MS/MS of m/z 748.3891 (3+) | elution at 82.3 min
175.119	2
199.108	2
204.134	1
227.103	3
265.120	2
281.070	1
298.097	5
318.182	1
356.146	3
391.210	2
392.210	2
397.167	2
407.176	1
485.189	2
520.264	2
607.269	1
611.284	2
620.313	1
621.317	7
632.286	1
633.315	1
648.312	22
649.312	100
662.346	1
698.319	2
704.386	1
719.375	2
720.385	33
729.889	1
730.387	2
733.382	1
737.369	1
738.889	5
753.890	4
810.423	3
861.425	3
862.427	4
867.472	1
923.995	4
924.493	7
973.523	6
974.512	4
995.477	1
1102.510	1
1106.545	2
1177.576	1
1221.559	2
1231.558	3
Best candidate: C(+57.02)HVNLIPVNYVPERDYVR, probability 0.90
Share of listed intensity explained: 14%
Precursor neutral mass: 2242.145 Da
Residues whose order the peaks leave open: C1-H2, N4-L5, P7-V17
Fragment annotation: 175.119 -> y1 | 298.097 -> b2 | 397.167 -> b3 | 607.269 -> b5-NH3 | 719.375 -> b6-H2O | 737.369 -> b6 | 753.890 -> y12(2+) | 810.423 -> y13(2+) | 923.995 -> y15(2+) | 924.493 -> y15(2+) isotope | 973.523 -> y16(2+)

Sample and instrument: The specimen is from Bacillus atrophaeus ATCC 9372. The sample: strain: ATCC 9372; material: spores; extract: SDS-PAGE single band, trypsin digest. Cleavage enzyme: trypsin. Mass spectrometer: Q Exactive HF.